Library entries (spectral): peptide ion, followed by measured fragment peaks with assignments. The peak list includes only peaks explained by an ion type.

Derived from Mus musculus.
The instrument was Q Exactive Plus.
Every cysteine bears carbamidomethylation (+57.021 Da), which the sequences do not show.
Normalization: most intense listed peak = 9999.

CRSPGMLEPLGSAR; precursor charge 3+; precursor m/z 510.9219
112.087   296 "immonium R-NH3"
175.119   1231 "y1"
183.149   1452 "internal-PL-CO"
211.143   547 "internal-PL"
215.138   304 "internal-LE-CO"
243.132   537 "internal-LE"
300.676   3634 "y6++"
333.188   233 "y3"
345.146   369 "b6++"
390.208   3515 "y4"
401.686   445 "b7++"
404.171   258 "b3"
503.293   2393 "y5"
558.244   1868 "b5"
583.319   491 "y6-NH3"
600.345   9999 "y6"
661.289   1238 "a6"
689.284   6284 "b6"
711.378   645 "y7-H2O"
729.387   1321 "y7"
774.374   1168 "a7"
802.368   2346 "b7"
842.471   435 "y8"
903.416   1260 "a8"
931.410   2859 "b8"
Match probability: 0.99

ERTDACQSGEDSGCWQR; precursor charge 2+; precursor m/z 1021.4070
175.118   3570 "y1"
269.123   827 "b2-NH3"
286.150   1157 "b2"
387.198   573 "b3"
489.253   549 "y3"
502.225   5291 "b4"
706.304   693 "y5"
793.338   8920 "y6"
908.367   1206 "y7"
948.380   681 "b8"
956.884   3206 "y16++"
957.370   2097 "y16++ M+1"
1012.399   9999 "parent-H2O++"
1094.432   844 "y9"
1134.448   869 "b10"
1181.460   1064 "y10"
1249.472   8286 "b11"
1309.521   641 "y11"
1540.591   3512 "y13"
1756.654   762 "y15"
1867.695   1413 "b16"
Match probability: 0.99

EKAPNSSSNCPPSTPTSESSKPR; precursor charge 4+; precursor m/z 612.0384
175.118   464 "y1"
240.133   964 "b2-H2O"
272.171   616 "y2"
311.169   444 "b3-H2O"
329.180   481 "b3"
383.189   338 "internal-PPST"
425.216   446 "y12+++"
457.567   2878 "y13+++"
494.756   1410 "y9++"
529.217   385 "b10-H2O++"
536.275   627 "y10-H2O++"
545.280   850 "y10++"
574.335   550 "y5"
588.799   399 "y11++"
628.315   354 "y12-H2O++"
637.321   3989 "y12++"
676.843   610 "y13-H2O++"
685.848   9999 "y13++"
765.864   366 "y14++"
766.353   324 "y14++ M+1"
790.411   525 "y7"
891.446   420 "y8"
897.400   480 "b9-H2O"
915.410   876 "b9"
988.505   2505 "y9"
1075.448   565 "b10"
1176.587   359 "y11"
1273.633   509 "y12"
Match probability: 0.99

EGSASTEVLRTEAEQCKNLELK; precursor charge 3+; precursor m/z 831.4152
187.070   2234 "b2"
256.092   4589 "b3-H2O"
260.196   6104 "y2"
274.101   3237 "b3"
327.128   3193 "b4-H2O"
371.229   1130 "y3-H2O"
414.160   2282 "b5-H2O"
502.323   1167 "y4"
616.362   1903 "y5"
616.814   1776 "y10++"
744.454   1014 "y6"
769.388   1051 "y20+++"
788.402   1093 "y21+++"
809.910   2437 "y13++"
825.409   8676 "parent-H2O+++"
866.452   2492 "y14++"
904.488   2291 "y7"
915.988   3287 "y15++"
972.003   1521 "y16-NH3++"
980.508   4992 "y16++"
1015.524   1124 "y8-NH3"
1022.027   980 "y17-H2O++"
1031.033   8787 "y17++"
1065.537   1176 "y18-H2O++"
1066.036   1677 "y18-NH3++"
1074.550   9999 "y18++"
1108.017   1120 "b20-H2O++"
1110.067   3344 "y19++"
1117.021   1039 "b20++"
1117.538   1174 "b20++ M+1"
1153.589   2522 "y20++"
1182.094   1716 "y21++"
1182.577   1763 "y21++ M+1"
1232.632   1600 "y10"
1242.601   1418 "b12-H2O"
1442.682   1005 "b14-H2O"
1460.686   1097 "b14"
Match probability: 0.99

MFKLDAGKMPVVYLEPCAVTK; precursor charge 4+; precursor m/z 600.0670
169.133   1382 "internal-PV-CO"
197.128   1495 "internal-PV"
215.138   576 "internal-LE-CO"
243.133   918 "internal-LE"
248.160   975 "y2"
249.160   933 "internal-YL-CO"
251.121   1363 "a2"
258.089   564 "internal-PC"
277.153   584 "internal-YL"
279.116   635 "b2"
296.195   749 "internal-PVV"
329.127   1838 "internal-PCA"
338.177   3005 "y6++"
347.230   568 "y3"
418.265   846 "y4"
428.195   1509 "internal-PCAV"
520.297   820 "b4"
578.294   1088 "y5"
609.820   1511 "b11++"
635.321   497 "b5"
659.355   2485 "b12++"
675.348   9999 "y6"
706.360   679 "b6"
740.887   1517 "b13++"
786.382   1352 "y7-H2O"
804.389   1937 "y7"
917.473   1077 "y8"
1022.507   598 "b9"
1080.544   471 "y9"
Match probability: 0.99